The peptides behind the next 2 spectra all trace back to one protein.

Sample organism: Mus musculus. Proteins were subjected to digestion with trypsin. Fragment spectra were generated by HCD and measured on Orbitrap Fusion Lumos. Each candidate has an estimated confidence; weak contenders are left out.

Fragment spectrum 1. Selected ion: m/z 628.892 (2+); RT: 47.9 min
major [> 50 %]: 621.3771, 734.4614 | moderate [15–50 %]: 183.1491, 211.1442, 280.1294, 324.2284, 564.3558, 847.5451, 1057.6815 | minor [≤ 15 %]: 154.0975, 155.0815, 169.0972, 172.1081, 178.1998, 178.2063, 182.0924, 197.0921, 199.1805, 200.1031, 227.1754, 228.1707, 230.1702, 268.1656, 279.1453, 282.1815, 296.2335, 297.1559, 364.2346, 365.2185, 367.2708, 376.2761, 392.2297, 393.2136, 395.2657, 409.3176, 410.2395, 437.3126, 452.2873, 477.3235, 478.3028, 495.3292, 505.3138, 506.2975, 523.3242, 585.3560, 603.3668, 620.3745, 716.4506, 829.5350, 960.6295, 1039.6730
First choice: QAPLLIGSTK(+229.16) (high, 99%)
Ions assigned: 169.0972 [internal AP]; 172.1081 [a2]; 182.0924 [b2-H2O]; 183.1491 [internal PL-CO]; 199.1805 [internal LL-CO]; 200.1031 [b2]; 211.1442 [internal PL]; 227.1754 [internal LL]; 230.1702 [whole tag]; 279.1453 [b3-H2O]; 280.1294 [b3-NH3]; 282.1815 [internal APL]; 297.1559 [b3]; 324.2284 [internal PLL]; 376.2761 [y1]; 392.2297 [b4-H2O]; 393.2136 [b4-NH3]; 395.2657 [internal APLL]; 410.2395 [b4]; 437.3126 [internal PLLI]; 477.3235 [y2]; 495.3292 [a5]; 505.3138 [b5-H2O]; 506.2975 [b5-NH3]; 523.3242 [b5]; 564.3558 [y3]; 603.3668 [y4-H2O]; 620.3745 [p-NH3(2+)]; 621.3771 [y4]; 716.4506 [y5-H2O]; 734.4614 [y5]; 829.5350 [y6-H2O]; 847.5451 [y6]; 960.6295 [y7]; 1039.6730 [y8-H2O]; 1057.6815 [y8]

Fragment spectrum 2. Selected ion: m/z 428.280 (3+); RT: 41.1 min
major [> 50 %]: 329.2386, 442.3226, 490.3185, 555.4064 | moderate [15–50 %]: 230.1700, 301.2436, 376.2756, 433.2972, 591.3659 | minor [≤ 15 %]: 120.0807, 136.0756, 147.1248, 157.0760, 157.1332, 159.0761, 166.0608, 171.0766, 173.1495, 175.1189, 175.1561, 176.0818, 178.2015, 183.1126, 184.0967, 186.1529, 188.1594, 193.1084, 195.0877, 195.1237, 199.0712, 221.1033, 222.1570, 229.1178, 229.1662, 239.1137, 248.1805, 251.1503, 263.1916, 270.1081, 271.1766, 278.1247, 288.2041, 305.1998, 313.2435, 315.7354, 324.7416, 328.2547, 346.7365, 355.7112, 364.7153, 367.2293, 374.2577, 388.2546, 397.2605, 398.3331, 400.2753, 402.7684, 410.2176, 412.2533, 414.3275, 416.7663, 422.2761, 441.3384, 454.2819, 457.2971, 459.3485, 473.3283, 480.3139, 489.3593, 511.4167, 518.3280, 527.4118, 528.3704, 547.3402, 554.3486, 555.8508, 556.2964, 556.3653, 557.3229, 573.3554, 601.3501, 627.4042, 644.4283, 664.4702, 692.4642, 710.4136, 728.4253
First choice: (+229.16)-VLLHTGGK(+229.16) (high, 99%)
Ions assigned: 159.0761 [internal TG]; 221.1033 [internal HT-H2O]; 230.1700 [whole tag]; 239.1137 [internal HT]; 251.1503 [internal LH]; 301.2436 [a1]; 329.2386 [b1]; 346.7365 [b4(2+)]; 355.7112 [y5-H2O(2+)]; 364.7153 [y5(2+)]; 376.2756 [y1]; 388.2546 [b5-H2O(2+)]; 397.2605 [b5(2+)]; 412.2533 [y6-H2O(2+)]; 414.3275 [a2]; 416.7663 [b6-H2O(2+)]; 422.2761 [p-H2O(3+)]; 433.2972 [y2]; 442.3226 [b2]; 454.2819 [b7(2+)]; 490.3185 [y3]; 527.4118 [a3]; 555.4064 [b3]; 573.3554 [y4-H2O]; 591.3659 [y4]; 664.4702 [a4]; 692.4642 [b4]; 710.4136 [y5-H2O]; 728.4253 [y5]

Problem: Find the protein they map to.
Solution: Fatty acid synthase (Fasn, P19096).